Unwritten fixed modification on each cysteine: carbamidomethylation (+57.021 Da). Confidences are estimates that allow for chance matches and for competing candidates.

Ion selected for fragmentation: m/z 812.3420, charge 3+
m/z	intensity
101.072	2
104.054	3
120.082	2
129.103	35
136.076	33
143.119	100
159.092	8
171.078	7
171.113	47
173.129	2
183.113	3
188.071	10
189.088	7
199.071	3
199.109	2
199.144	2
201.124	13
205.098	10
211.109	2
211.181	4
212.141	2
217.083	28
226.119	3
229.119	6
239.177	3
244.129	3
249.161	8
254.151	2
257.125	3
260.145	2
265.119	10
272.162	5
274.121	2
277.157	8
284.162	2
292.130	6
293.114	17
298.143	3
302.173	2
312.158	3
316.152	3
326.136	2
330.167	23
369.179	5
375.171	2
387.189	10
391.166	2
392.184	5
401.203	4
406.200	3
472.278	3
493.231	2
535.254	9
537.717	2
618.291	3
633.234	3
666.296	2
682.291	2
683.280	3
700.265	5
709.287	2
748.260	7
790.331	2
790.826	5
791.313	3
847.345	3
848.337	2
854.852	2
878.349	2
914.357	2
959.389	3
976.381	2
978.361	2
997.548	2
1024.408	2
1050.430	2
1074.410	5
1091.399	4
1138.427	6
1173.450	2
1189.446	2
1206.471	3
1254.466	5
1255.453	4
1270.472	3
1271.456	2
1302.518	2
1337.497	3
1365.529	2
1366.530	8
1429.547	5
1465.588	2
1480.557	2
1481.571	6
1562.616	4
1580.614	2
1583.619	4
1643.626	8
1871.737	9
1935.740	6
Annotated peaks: 205.10 is y1 +W; 292.13 is y2 +S; 535.25 is y4 +KD; 666.30 is y5 +M; 391.17 is y6^2 +D; 1429.55 is y11; 1643.63 is y13 +VD; 1935.74 is y15 +YE; 171.11 is b2 +AV; 272.16 is b3 +T; 387.19 is b4 +D; 274.12 is y2-H2O; 878.35 is y7-H2O; 1871.74 is y15-CH4SO; 254.15 is b3-H2O; 369.18 is b4-H2O; 143.12 is a2; 173.13 is internal-VT-CO; 183.11 is internal-VT-H2O; 189.09 is internal-TD-CO; 199.07 is internal-TD-H2O; 201.12 is internal-VT; 217.08 is internal-TD; 229.12 is internal-DL; 244.13 is internal-KD; 249.16 is internal-LY-CO; 260.15 is internal-MK; 265.12 is internal-YE-CO; 277.16 is internal-LY; 293.11 is internal-YE; 298.14 is internal-VTD-H2O; 312.16 is internal-TDL-H2O; 316.15 is internal-VTD; 330.17 is internal-TDL; 375.17 is internal-DMK; 392.18 is internal-DLY; 406.20 is internal-LYE; 493.23 is internal-TDLY; 104.05 is Imm-M; 136.08 is Imm-Y; 159.09 is Imm-W
Best match: AVTDLYEVDM[+15.9949]RDDDDMKDSW (75%); AVTDLYEVDMRDDDDM[+15.9949]KDSW (25%)
Protein match: Flagellar filament outer layer protein FlaA (HMPREF9195_00015, A0AA87NS52); Protein positions: 227-246

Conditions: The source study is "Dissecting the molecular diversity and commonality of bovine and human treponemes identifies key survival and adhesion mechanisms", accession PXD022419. Sample details: organism: Treponema sp. T19; material: cell pellet. Protein cleavage by trypsin. Note that the instrument was Q Exactive.